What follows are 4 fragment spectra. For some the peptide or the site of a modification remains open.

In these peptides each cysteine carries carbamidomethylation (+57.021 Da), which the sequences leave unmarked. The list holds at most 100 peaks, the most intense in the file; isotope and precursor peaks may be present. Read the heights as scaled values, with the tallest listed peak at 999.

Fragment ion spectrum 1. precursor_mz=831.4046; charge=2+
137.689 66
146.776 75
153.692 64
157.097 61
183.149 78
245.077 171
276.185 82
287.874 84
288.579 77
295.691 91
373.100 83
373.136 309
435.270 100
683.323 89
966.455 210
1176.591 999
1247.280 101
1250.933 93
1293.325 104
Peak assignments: 245.077 b2+, 373.136 b3+, 435.270 y3+, 683.323 b12-H2O++, 966.455 y8+, 1176.591 y10+
Top hit: DEQIPIGEETDRIF (probable)
Mods: none | Chemical formula: C72H112N18O27 | Theoretical neutral mass: 1660.7944 Da | Stretches of unproven order: D1-E2, P5-I6, G7-D11, R12-F14

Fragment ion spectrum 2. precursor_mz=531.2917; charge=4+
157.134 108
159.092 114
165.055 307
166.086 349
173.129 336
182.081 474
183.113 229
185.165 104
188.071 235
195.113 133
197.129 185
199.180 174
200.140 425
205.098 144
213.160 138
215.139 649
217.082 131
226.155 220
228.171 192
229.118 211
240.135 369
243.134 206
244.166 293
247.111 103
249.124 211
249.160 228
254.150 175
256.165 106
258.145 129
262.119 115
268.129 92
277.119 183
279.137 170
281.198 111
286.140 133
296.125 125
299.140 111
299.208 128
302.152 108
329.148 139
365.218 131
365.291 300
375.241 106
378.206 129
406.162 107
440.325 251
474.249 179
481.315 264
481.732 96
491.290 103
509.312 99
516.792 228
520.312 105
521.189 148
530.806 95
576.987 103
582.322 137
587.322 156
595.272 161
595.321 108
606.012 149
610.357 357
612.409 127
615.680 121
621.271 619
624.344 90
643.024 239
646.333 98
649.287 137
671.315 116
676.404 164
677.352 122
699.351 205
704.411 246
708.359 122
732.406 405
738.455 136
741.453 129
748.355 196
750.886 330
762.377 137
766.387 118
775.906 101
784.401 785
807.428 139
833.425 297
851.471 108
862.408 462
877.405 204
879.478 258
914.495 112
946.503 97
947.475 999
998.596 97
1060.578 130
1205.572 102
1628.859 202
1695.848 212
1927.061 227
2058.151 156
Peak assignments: 183.113 b2-NH3+, 200.140 b2+, 215.139 y2-CH4SO+, 279.137 y2+, 281.198 b3-H2O+, 299.208 b3+, 378.206 y3+, 474.249 b8++, 491.290 y4+, 582.322 b15+++, 612.409 y6-CH4SO+, 676.404 y6+, 741.453 y7-CH4SO+, 766.387 y13-NH3++, 807.428 b14-H2O++, 947.475 b8+, 1060.578 b9+, 1695.848 y14+, 1927.061 b17-CH4SO+
Top hit: AKVKFEEDIEKEGKIVM[Oxidation]L (secure)
Mods: oxidation on M17 | Chemical formula: C95H160N22O30S | Theoretical neutral mass: 2121.1391 Da | Stretches of unproven order: A1-K2, F5-D8, E10-E12, G13-K14, M17-L18

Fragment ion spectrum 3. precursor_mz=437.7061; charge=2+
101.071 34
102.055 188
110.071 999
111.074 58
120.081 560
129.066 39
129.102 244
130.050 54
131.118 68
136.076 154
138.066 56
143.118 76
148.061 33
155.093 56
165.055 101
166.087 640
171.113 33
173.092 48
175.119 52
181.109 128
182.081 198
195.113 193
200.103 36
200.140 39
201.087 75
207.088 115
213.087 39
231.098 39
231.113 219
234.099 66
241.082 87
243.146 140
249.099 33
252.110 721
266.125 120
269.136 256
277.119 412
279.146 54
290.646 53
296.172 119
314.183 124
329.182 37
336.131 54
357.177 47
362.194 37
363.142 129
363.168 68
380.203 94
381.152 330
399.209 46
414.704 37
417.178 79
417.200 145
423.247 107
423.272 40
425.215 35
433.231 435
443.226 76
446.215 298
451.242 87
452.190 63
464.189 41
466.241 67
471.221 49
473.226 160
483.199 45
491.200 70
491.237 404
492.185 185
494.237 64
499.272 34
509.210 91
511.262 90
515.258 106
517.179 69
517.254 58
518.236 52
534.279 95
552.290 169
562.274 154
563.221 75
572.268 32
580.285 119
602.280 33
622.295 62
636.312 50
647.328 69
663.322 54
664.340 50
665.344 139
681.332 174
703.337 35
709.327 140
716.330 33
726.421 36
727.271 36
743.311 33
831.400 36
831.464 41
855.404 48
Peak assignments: 102.055 Imm-E, 110.071 Imm-H, 111.074 Imm-H M+1, 120.081 Imm-F, 166.087 y1+, 234.099 b2-H2O+, 252.110 b2+, 277.119 y2-H2O+, 290.646 b5++, 314.183 NKA internal, 329.182 KAE internal, 362.194 b3-H2O+, 380.203 b3+, 423.247 a4+, 433.231 b4-H2O+, 443.226 NKAE internal, 451.242 b4+, 552.290 a5+, 562.274 b5-H2O+, 580.285 b5+, 681.332 a6+, 709.327 b6+
Top hit: HNKAEEF (favoured)

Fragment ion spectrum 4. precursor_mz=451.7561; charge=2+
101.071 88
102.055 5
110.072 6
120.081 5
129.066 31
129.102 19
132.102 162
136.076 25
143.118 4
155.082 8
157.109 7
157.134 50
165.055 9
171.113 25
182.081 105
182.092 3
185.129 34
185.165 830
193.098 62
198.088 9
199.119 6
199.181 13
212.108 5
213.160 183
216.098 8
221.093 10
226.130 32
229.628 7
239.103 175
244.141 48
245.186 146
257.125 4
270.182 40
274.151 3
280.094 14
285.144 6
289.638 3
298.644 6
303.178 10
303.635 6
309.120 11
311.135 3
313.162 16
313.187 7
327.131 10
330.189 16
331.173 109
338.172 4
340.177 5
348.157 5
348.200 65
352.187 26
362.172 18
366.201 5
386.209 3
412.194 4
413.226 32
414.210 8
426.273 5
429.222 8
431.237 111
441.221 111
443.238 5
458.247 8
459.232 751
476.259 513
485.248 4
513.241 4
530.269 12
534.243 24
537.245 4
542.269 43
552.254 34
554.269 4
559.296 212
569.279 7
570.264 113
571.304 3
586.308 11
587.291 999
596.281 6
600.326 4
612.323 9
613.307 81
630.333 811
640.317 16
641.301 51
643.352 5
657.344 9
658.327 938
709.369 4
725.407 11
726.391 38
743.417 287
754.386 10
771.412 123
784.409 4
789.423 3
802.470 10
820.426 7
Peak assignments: 101.071 Imm-Q, 132.102 y1+, 157.134 AL-CO internal, 185.129 AL internal, 198.088 SQ-H2O internal, 216.098 SQ internal, 226.130 b2-H2O+, 244.141 b2+, 245.186 y2+, 257.125 QQ internal, 285.144 b5-H2O++, 303.178 a3+, 313.162 b3-H2O+, 313.187 QAL internal, 331.173 b3+, 386.209 b7++, 426.273 y4-H2O+, 431.237 a4+, 441.221 b4-H2O+, 459.232 b4+, 559.296 a5+, 569.279 b5-H2O+, 570.264 b5-NH3+, 587.291 b5+, 630.333 a6+, 640.317 b6-H2O+, 641.301 b6-NH3+, 658.327 b6+, 743.417 a7+, 754.386 b7-NH3+, 771.412 b7+
Top hit: RSSQQALL (probable)
Mods: none | Chemical formula: C37H67N13O13 | Theoretical neutral mass: 901.4981 Da | Stretches of unproven order: R1-S2

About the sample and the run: The sample comes from Caenorhabditis elegans. Enzyme: chymotrypsin.